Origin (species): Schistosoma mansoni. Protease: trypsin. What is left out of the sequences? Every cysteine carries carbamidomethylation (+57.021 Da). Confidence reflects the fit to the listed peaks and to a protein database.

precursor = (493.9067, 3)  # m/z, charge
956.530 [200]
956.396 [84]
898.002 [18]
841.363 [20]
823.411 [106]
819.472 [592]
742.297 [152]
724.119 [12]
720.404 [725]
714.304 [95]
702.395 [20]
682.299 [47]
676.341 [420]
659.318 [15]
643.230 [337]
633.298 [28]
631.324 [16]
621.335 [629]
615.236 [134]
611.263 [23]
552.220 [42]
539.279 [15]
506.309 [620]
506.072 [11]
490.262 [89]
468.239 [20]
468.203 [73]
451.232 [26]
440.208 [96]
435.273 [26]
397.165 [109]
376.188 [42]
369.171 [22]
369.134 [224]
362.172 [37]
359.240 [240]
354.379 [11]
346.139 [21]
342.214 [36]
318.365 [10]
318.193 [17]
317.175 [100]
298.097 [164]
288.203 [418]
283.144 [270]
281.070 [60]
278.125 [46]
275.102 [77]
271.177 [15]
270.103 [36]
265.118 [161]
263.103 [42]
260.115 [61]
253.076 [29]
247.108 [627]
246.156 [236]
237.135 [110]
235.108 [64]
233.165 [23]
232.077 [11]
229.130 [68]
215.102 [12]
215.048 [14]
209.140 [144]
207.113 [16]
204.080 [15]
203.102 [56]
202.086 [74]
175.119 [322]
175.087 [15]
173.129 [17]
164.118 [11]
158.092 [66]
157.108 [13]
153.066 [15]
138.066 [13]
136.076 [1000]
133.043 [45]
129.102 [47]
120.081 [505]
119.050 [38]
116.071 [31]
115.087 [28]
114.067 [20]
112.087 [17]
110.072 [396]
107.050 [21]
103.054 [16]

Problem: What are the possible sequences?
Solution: EYACHVVDFLAR
Confidence: 0.99
Also possible: none in contention

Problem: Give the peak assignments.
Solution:
y1: 175.119
y2: 246.156
y3: 359.240
y4: 506.309
y5: 621.335
y6: 720.404
y7: 819.472
y8: 956.530
y1-H2O: 157.108
y1-NH3: 158.092
y2-NH3: 229.130
y3-NH3: 342.214
y6-H2O: 702.395
b2-H2O: 275.102
b3-H2O: 346.139
b5-H2O: 643.230
b6-H2O: 742.297
b7-H2O: 841.363
b8-H2O: 956.396
a2: 265.118
internal-AC-CO: 204.080
internal-YA-CO: 207.113
internal-HV-CO: 209.140
internal-VD: 215.102
internal-AC: 232.077
internal-YA: 235.108
internal-HV: 237.135
internal-DF: 263.103
internal-CH-CO: 270.103
internal-CH: 298.097
internal-VDF: 362.172
internal-ACH: 369.134
internal-DFL: 376.188
internal-CHV: 397.165
internal-HVVD: 451.232
internal-ACHV: 468.203
imm(H): 110.072
imm(R-NH3): 112.087
imm(F): 120.081
imm(C(cam)): 133.043
imm(Y): 136.076